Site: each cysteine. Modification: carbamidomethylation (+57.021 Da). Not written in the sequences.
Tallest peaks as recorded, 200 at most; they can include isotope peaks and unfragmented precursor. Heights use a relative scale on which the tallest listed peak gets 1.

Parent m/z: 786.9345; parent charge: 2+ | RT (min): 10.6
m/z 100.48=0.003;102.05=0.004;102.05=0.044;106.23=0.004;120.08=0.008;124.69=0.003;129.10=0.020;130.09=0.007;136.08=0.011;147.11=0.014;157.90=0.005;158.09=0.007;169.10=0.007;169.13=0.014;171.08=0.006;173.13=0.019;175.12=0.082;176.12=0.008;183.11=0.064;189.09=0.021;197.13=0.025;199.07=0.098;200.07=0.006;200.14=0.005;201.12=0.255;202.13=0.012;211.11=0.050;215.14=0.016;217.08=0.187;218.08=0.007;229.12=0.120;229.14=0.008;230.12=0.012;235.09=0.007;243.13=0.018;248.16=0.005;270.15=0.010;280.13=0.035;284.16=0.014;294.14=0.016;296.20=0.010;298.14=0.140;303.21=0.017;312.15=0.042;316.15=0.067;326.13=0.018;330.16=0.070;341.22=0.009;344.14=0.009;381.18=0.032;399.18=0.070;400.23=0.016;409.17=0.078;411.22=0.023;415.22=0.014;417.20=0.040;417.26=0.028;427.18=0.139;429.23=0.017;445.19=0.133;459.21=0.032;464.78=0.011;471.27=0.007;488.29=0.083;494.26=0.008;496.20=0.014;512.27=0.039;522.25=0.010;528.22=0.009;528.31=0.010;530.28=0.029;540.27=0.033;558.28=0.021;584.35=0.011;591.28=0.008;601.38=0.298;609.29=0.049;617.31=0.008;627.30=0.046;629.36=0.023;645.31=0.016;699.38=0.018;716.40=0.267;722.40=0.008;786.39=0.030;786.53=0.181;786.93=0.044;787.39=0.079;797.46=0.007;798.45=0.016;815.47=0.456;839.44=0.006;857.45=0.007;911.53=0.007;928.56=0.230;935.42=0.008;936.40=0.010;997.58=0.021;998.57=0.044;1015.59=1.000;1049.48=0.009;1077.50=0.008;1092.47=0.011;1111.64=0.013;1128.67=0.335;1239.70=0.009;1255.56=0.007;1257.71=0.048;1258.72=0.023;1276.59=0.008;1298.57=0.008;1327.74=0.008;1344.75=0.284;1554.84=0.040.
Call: EVSEISIVDIANKR (99%)
Modified residues: none; Molecular formula: C67H117N19O24; Monoisotopic mass: 1571.8519 Da; Precursor mass error: +1.6 ppm; Intensity explained: 81%; Bond coverage: 12 of 13; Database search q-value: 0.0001; Neutral mass: 1571.854 Da
Assignments:
a1	102.05
y1-NH3	158.09
y1	175.12
y1 isotope	176.12
internal-SE-CO	189.09
internal-SE-H2O	199.07
internal-SE-H2O isotope	200.07
a2	201.12
a2 isotope	202.13
b2-H2O	211.11
internal-EI-CO	215.14
internal-SE	217.08
internal-SE isotope	218.08
b2	229.12
b2 isotope	230.12
internal-EI	243.13
b3-H2O	298.14
y2	303.21
internal-SEI-H2O	312.15
b3	316.15
internal-SEI	330.16
y3-NH3	400.23
internal-SIVD	415.22
a4	417.20
y3	417.26
b4-H2O	427.18
internal-VSEI	429.23
b4	445.19
y8²⁺	464.78
y4-NH3	471.27
y4	488.29
a5	530.28
b5-H2O	540.27
b5	558.28
y5-NH3	584.35
y5	601.38
a6	617.31
b6-H2O	627.30
y11²⁺	629.36
b6	645.31
y6-NH3	699.38
y6	716.40
precursor²⁺	786.93
y7-H2O	797.46
y7-NH3	798.45
y7	815.47
b8-H2O	839.44
b8	857.45
y8-NH3	911.53
y8	928.56
y9-H2O	997.58
y9-NH3	998.57
y9	1015.59
y10-NH3	1111.64
y10	1128.67
y11-H2O	1239.70
y11	1257.71
y12	1344.75

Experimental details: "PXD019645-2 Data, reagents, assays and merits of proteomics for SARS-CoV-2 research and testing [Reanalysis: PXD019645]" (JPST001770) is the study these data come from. Proteolytic enzyme: trypsin. MS instrument: Orbitrap Fusion Lumos.